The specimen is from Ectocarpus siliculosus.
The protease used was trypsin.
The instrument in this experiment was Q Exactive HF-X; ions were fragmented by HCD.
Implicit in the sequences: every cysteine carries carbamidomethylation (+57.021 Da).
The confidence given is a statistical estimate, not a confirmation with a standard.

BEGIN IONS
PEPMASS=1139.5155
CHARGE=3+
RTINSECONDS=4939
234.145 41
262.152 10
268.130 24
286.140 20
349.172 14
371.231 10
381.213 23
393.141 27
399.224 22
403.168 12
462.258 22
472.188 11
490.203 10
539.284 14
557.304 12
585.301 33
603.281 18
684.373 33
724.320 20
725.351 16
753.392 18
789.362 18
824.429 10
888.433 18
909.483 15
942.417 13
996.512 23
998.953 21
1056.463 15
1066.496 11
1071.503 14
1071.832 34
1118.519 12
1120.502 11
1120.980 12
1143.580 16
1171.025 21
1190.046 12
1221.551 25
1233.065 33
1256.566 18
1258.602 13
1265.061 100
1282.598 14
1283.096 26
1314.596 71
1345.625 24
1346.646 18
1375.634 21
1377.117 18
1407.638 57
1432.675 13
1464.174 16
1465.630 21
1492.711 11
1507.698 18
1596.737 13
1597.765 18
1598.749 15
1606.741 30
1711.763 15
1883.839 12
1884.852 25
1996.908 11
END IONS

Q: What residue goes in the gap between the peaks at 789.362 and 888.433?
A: Gap of 99.071 observed, consistent with residue mass 99.068 for valine (V).

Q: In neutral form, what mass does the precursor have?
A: 3415.525 Da, obtained as 3 × (m/z − 1.00728).

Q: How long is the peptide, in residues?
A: 31 amino acid residues.

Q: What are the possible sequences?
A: {"GM(ox)PTSLWVSTTQDLGDDMTANLRADM(ox)DIDSK": 0.98}

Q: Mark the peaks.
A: 234.145 [y2]; 349.172 [y3]; 462.258 [y4]; 724.320 [y6]; 1066.496 [y9]; 1596.737 [y14]; 1711.763 [y15]; 1883.839 [y17]; 942.417 [y17++]; 1996.908 [y18]; 998.953 [y18++]; 1056.463 [y19++]; 1120.502 [y20++]; 1171.025 [y21++]; 1221.551 [y22++]; 1265.061 [y23++]; 1314.596 [y24++]; 1407.638 [y25++]; 1464.174 [y26++]; 1507.698 [y27++]; 1606.741 [y29++]; 1071.503 [y29+++]; 403.168 [b4]; 490.203 [b5]; 603.281 [b6]; 789.362 [b7]; 888.433 [b8]; 1346.646 [y12-H2O]; 1233.065 [y23-CH4SO++]; 1256.566 [y23-NH3++]; 1282.598 [y24-CH4SO++]; 1375.634 [y25-CH4SO++]; 1597.765 [y29-H2O++]; 472.188 [b5-H2O]; 539.284 [b6-CH4SO]; 824.429 [b8-CH4SO]; 268.130 [internal-PTS-H2O]; 286.140 [internal-PTS]; 399.224 [internal-PTSL]; 585.301 [internal-PTSLW]; 684.373 [internal-PTSLWV]; 1071.832 [y29+++ isotope]; 1283.096 [y24-CH4SO++ isotope]; 1884.852 [y17 isotope]